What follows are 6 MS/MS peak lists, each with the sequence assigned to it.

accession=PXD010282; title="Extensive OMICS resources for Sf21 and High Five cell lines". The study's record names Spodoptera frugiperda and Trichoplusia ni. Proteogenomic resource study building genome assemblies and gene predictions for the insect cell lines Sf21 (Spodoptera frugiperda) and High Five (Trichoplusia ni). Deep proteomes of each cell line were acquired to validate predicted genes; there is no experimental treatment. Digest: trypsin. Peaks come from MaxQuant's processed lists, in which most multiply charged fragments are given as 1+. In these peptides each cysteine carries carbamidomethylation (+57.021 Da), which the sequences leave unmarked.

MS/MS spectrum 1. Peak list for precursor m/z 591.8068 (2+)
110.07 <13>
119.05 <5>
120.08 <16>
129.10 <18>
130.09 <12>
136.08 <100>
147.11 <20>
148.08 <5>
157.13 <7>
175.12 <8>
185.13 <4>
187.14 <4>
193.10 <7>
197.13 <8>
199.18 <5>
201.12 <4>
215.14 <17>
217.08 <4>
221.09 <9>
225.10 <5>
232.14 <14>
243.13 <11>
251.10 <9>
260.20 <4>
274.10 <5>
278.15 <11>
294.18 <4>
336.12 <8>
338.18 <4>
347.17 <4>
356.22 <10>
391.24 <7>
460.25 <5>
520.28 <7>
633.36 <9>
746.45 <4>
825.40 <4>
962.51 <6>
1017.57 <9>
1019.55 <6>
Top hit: YGDTIIEIMK
Conf.: 99%
PTMs: none
Elemental formula: C53H87N11O17S
Explained intensity: 67%
Fragment matches:
imm(Y) 136.08
y1 147.11
y1-H2O 129.10
internal-TI 215.14
y1-NH3 130.09
y2 278.15
internal-IE 243.13
internal-IIE 356.22
y5 633.36
b2 221.09
b3 336.12
internal-TI-H2O 197.13
y3 391.24
a2 193.10
y4 520.28
y9 1019.55
internal-GDT 274.10
internal-DT 217.08
y6 746.45
internal-TI-CO 187.14

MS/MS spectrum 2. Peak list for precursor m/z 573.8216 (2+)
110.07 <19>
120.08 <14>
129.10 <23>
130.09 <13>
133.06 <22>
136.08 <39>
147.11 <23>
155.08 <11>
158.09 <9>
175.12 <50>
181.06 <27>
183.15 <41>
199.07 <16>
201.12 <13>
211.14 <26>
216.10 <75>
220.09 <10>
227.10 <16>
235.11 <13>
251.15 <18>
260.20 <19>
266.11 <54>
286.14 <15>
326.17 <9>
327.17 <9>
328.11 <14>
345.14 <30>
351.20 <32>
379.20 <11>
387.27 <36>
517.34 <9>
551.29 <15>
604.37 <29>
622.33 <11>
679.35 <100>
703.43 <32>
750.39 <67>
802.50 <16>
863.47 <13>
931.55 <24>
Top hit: SQEVVSGSILK
Conf.: 99%
PTMs: none
Elemental formula: C49H87N13O18
Explained intensity: 31%
Fragment matches:
b2 216.10
y7 703.43
b3 345.14
y6 604.37
y9 931.55
y1-H2O 129.10
y1 147.11
y2 260.20
b2-NH3 199.07
y8 802.50
b3-NH3 328.11
y1-NH3 130.09
y5 517.34

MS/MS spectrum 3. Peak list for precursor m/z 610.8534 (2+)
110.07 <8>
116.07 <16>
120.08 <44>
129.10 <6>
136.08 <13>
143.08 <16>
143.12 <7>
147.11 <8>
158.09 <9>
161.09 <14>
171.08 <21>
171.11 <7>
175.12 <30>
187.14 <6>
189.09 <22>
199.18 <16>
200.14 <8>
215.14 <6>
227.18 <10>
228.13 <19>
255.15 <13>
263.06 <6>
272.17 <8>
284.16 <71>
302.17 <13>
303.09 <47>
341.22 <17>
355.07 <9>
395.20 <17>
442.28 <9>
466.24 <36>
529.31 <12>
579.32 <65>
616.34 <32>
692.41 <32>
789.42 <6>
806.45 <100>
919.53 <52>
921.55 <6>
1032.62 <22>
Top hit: STLLNILAGYR
Conf.: 99%
PTMs: none
Elemental formula: C55H93N15O16
Explained intensity: 70%
Fragment matches:
y7 806.45
b3-H2O 284.16
y5 579.32
y8 919.53
y4 466.24
y6 692.41
y1 175.12
y9 1032.62
b2 189.09
b2-H2O 171.08
internal-LN 228.13
internal-LLN 341.22
y3 395.20
internal-LL-CO 199.18
a2 161.09
b3 302.17
imm(Y) 136.08
internal-LL 227.18
y1-NH3 158.09
internal-LN-CO 200.14
internal-TL-CO 187.14
y7-NH3 789.42
internal-TL 215.14

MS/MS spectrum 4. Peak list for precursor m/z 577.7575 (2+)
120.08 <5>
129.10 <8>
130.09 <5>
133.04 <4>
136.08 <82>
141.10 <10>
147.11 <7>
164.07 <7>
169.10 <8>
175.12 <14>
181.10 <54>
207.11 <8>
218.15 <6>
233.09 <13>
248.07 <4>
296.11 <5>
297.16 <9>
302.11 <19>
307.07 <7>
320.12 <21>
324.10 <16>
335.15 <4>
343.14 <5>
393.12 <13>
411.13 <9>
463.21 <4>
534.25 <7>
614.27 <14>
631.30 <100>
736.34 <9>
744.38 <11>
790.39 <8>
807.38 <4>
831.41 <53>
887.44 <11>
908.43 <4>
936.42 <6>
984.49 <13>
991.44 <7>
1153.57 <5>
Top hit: YCSLPAQCR
Conf.: 99%
PTMs: only the fixed ones
Elemental formula: C47H75N15O15S2
Explained intensity: 62%
Fragment matches:
y5 631.30
imm(Y) 136.08
y7 831.41
b2 324.10
y5-NH3 614.27
y1 175.12
b3-H2O 393.12
y6 744.38
internal-PA-CO 141.10
internal-PAQ 297.16
b3 411.13
internal-PA 169.10
y8 991.44
y4 534.25
a2 296.11
internal-CS 248.07
y2 335.15
imm(C(cam)) 133.04
y3 463.21

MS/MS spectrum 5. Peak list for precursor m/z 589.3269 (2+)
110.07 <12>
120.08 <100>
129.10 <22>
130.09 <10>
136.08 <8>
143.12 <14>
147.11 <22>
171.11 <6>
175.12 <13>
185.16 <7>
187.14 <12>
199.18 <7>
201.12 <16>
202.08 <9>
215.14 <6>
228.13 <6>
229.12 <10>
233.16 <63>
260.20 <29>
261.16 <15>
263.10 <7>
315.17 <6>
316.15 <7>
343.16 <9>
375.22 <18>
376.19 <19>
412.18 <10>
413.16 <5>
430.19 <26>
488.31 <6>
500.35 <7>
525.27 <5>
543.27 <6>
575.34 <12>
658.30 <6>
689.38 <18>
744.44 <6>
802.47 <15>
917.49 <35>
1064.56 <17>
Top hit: IFDINSLDLK
Conf.: 99%
PTMs: none
Elemental formula: C54H88N12O17
Explained intensity: 79%
Fragment matches:
imm(F) 120.08
a2 233.16
y8 917.49
y2 260.20
internal-DINS 430.19
y1 147.11
y1-H2O 129.10
b3 376.19
y6 689.38
y3 375.22
y9 1064.56
internal-SL 201.12
y7 802.47
b2 261.16
y5 575.34
y1-NH3 130.09
internal-DI 229.12
internal-NS 202.08
internal-DIN 343.16
internal-FD 263.10
internal-SLD 316.15
y4 488.31
internal-INS 315.17
internal-IN 228.13

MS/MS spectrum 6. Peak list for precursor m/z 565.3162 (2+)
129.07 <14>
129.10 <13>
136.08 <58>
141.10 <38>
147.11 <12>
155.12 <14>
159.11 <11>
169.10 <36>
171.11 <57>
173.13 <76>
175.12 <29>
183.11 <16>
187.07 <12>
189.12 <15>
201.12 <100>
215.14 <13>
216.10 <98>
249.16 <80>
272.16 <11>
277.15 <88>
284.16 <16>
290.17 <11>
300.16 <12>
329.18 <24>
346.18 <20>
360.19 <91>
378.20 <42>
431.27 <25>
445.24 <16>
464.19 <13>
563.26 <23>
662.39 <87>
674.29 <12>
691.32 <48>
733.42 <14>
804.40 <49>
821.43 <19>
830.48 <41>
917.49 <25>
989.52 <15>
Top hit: IGEPAPTFVAK
Conf.: 99%
PTMs: none
Elemental formula: C53H84N12O15
Explained intensity: 28%
Fragment matches:
y2-NH3 201.12
y6 662.39
b2 171.11
y8 830.48
internal-PTF 346.18
internal-PTFV 445.24
y7 733.42
y1-H2O 129.10
y1 147.11
b3 300.16
a3 272.16